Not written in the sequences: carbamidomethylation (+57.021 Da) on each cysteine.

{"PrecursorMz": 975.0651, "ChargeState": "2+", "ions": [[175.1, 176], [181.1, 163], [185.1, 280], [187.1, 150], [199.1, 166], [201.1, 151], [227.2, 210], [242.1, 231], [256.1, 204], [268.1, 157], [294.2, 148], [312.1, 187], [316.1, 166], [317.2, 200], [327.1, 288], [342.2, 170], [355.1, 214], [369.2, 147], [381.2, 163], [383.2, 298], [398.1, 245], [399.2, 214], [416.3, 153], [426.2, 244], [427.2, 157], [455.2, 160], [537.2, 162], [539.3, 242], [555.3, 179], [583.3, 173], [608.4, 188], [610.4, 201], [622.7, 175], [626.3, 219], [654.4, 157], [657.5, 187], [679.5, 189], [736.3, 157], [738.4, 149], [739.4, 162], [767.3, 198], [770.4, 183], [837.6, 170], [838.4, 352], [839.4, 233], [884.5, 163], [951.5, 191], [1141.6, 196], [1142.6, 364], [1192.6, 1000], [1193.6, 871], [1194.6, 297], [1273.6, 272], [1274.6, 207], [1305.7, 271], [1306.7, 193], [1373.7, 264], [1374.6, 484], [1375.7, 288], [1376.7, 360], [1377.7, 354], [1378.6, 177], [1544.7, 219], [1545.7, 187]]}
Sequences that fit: {"SSSPTIALPMLLQALALSK[+8.0142]": "secure, 99%"}
Elemental formula: C81[13C]6H153N19[15N]2O26S
Monoisotopic mass: 1948.1158 Da
Intensity explained: 32%
From protein: Anaphase-promoting complex subunit 5 (ANAPC5, Q9UJX4)
Neutral mass: 1948.116 Da
Stretches of unproven order: S3-I6, P9-L12, S18-K19
Peak labels: 1192.6 y11 | 1193.6 y11 iso1 | 1376.7 y13 | 1377.7 y13 iso1 | 1305.7 y12 | 426.2 y4 | 539.3 y5 | 242.1 y2 | 626.3 b7-H2O | 355.1 y3 | 610.4 y6 | 1306.7 y12 iso1 | 175.1 b2 | 739.4 b8-H2O | 738.4 y7

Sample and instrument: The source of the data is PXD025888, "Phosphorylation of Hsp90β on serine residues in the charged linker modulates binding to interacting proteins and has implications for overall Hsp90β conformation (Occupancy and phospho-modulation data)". The sample was taken from Homo sapiens. MS used: Orbitrap Fusion. Low-resolution MS/MS; allow 0.5 m/z on fragment masses.